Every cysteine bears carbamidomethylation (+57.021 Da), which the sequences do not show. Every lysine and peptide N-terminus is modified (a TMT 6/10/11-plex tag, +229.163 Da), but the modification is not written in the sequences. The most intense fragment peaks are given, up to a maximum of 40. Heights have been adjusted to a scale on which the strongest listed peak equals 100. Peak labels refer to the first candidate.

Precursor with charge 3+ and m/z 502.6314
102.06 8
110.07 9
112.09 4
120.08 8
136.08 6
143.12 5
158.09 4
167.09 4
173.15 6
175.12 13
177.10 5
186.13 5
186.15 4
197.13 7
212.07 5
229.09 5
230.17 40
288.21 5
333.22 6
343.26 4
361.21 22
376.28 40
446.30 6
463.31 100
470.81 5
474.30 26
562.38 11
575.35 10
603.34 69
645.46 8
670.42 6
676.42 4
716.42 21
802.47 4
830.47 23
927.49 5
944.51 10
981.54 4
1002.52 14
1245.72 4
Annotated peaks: 102.06 [immonium E], 229.09 [internal NN], 230.17 [intact tag], 333.22 [a1], 361.21 [b1], 376.28 [y1], 446.30 [a2], 463.31 [y2], 474.30 [b2], 562.38 [y3], 575.35 [a3], 603.34 [b3], 676.42 [y4], 716.42 [b4], 802.47 [a5], 830.47 [b5], 927.49 [b6-NH3], 944.51 [b6]
Top candidate: MIEINNVSK - high
Mods: only the fixed ones
Elemental formula: C60[13C]8H118N14[15N]2O19S
Calculated mass: 1504.8689 Da
Matched intensity: 75%
Bond coverage: 8 of 8
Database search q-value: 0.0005
Species: Cupriavidus necator
Precursor neutral mass: 1504.872 Da

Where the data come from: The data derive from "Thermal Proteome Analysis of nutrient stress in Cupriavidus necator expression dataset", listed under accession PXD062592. Organism of origin: Cupriavidus necator H16. Enzyme: trypsin. MS/MS acquired on Q Exactive. Fragments with a clear isotope pattern were recalculated as singly charged ions.